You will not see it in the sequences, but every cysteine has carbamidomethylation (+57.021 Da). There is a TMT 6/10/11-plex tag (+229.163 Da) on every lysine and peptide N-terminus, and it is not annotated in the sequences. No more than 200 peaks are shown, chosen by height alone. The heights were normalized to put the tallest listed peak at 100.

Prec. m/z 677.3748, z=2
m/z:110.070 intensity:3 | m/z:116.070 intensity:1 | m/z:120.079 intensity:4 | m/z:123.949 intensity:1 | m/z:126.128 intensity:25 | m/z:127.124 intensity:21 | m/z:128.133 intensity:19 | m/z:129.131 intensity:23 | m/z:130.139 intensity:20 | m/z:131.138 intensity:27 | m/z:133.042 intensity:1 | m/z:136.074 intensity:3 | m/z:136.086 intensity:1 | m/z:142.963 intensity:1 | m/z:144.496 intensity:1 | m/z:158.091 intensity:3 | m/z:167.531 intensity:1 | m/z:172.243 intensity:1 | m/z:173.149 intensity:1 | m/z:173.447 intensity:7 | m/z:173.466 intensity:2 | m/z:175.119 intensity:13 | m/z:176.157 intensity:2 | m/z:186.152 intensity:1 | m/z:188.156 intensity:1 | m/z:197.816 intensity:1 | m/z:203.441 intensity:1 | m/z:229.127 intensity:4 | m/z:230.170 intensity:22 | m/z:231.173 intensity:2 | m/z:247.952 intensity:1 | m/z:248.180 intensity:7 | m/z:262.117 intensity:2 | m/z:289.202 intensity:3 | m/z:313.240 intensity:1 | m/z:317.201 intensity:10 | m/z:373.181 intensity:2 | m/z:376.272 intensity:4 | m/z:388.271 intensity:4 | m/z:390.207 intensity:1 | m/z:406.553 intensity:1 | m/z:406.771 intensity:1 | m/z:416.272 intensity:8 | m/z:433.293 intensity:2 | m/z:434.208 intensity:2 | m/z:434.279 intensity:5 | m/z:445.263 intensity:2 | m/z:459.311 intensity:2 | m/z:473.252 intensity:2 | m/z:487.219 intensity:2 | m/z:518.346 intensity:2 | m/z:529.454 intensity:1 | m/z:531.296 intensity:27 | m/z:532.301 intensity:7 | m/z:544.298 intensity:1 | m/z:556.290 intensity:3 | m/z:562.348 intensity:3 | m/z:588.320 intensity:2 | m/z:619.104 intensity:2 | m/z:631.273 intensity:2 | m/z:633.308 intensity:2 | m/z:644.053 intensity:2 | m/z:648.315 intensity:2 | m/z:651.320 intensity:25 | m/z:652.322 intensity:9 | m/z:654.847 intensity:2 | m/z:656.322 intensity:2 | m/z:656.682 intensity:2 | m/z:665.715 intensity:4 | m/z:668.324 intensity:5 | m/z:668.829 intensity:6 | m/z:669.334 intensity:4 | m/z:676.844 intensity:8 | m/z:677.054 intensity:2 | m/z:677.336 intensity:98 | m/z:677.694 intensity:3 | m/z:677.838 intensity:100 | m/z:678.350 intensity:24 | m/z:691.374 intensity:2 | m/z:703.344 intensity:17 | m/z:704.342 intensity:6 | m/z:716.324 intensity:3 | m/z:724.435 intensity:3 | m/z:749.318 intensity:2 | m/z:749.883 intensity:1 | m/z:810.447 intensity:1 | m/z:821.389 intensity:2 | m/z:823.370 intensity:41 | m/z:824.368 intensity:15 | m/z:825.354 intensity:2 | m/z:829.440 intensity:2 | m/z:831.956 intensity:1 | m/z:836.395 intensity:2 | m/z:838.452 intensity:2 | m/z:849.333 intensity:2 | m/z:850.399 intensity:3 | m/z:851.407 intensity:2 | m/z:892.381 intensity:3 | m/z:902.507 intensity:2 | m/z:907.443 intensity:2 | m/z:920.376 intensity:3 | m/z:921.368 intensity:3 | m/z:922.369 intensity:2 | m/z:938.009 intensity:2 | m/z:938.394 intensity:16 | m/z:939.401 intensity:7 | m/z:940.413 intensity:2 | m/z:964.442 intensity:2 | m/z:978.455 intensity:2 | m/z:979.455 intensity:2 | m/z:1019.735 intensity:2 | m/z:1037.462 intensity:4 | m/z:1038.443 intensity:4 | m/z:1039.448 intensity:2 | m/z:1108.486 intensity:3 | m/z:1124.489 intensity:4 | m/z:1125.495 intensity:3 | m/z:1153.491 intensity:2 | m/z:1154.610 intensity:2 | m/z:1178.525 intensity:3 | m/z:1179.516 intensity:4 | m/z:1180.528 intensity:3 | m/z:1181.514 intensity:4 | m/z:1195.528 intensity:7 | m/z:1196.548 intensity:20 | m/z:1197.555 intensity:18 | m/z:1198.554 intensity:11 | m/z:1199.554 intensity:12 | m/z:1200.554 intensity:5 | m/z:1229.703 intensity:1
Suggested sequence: NEAYEAAK, probable
Modifications: only the fixed ones; Calculated monoisotopic mass: 1352.7342 Da; Precursor mass error: +0.6 ppm; Matched intensity: 20%; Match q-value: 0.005; Order not fixed by the main ion series: N1-E2, Y4-E5
What each peak is: 376.272: y(1) +K, 518.346: y(3) +AA, 810.447: y(5) +YE, 473.252: b(2) +NE, 544.298: b(3) +A, 836.395: b(5) +YE, 907.443: b(6) +A, 978.455: b(7) +A, 445.263: a(2), 136.074: imm(Y), 230.170: intact tag, 126.128: reporter, 127.124: reporter, 128.133: reporter, 129.131: reporter, 130.139: reporter, 131.138: reporter, 231.173: intact tag isotope

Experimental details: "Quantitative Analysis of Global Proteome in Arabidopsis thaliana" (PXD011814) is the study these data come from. Derived from Arabidopsis thaliana. Experimental condition: material: seedling. The protein sample was treated with trypsin for digestion. MS/MS on Q Exactive, fragmentation by HCD.